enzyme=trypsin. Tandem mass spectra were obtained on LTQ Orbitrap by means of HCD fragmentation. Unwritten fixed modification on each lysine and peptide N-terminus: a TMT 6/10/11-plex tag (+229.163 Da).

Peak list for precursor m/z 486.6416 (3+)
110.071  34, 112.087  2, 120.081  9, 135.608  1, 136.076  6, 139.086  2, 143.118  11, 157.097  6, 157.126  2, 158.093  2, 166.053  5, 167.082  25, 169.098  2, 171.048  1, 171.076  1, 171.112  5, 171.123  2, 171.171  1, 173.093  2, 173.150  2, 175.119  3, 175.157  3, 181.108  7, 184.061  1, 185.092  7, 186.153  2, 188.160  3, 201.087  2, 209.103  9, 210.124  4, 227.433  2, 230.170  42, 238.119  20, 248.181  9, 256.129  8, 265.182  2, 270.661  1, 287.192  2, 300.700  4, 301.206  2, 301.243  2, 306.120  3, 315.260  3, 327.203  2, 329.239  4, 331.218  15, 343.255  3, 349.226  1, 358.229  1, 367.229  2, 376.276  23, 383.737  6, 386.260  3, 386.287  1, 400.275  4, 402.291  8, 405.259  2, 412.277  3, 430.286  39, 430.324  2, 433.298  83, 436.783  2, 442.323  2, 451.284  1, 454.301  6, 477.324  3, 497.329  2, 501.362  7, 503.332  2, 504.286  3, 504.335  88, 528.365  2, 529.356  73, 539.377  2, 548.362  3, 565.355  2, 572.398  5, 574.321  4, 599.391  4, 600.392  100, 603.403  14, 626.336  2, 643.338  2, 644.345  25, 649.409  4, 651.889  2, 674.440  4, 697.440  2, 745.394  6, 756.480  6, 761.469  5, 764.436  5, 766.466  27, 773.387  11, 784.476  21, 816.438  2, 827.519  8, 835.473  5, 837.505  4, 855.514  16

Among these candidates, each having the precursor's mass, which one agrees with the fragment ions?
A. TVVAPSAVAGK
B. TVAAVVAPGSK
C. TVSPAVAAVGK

TVVAPSAVAGK, labeled A. Tally of matched b and y ions: 13 for A, 3 for B and 8 for C.

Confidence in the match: 0.99
Matched peaks: 143.118 int VA-CO, 157.097 int PS-CO, 167.082 int PS-H2O, 169.098 int AP, 171.112 int VA, 185.092 int PS, 230.170 cleaved tag, 238.119 int APS-H2O, 256.129 int APS, 331.218 b1, 376.276 y1, 402.291 a2, 412.277 b2-H2O, 430.286 b2, 433.298 y2, 501.362 a3, 504.335 y3, 529.356 b3, 572.398 a4, 600.392 b4, 603.403 y4, 674.440 y5, 697.440 b5, 756.480 a6, 761.469 y6, 766.466 b6-H2O, 784.476 b6, 827.519 a7, 837.505 b7-H2O, 855.514 b7